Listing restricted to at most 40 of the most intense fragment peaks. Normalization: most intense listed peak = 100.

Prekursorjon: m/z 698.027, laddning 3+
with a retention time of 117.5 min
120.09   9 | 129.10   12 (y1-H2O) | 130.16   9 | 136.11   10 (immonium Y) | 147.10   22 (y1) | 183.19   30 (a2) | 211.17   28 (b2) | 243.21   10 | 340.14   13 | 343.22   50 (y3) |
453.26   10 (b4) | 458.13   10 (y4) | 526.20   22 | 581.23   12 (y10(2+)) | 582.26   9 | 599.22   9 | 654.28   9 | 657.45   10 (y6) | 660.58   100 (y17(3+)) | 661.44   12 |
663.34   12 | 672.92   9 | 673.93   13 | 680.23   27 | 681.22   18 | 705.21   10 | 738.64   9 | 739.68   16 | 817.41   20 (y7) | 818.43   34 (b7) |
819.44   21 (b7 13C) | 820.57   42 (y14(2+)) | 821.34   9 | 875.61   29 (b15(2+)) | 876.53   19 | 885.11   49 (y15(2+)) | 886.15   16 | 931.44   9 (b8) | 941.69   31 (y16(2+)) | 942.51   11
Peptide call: LPLEYMAIC[Carbamidomethyl]ALC[Carbamidomethyl]AKDPVK
Reliability: 99%
Mods: carbamidomethylation on C9 and carbamidomethylation on C12
Bonds covered: 11 of 17
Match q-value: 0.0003
Protein's organism: Mus musculus
Neutral mass: 2091.059 Da
Stretches of unproven order: Y5-A7, C9-L11, A13-K14, P16-V17

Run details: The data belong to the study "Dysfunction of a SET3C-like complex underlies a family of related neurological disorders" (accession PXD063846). Source species: Mus musculus. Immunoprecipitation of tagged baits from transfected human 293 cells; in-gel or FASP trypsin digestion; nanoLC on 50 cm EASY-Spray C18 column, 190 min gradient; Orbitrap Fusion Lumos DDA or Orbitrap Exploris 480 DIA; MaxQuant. Sample details: material: cells; treatment: bait: wild-type EGFP-ANKRD11. Digestion protease: trypsin. The technique used to fragment the peptides was HCD. Fragment m/z values are accurate only to about 0.5.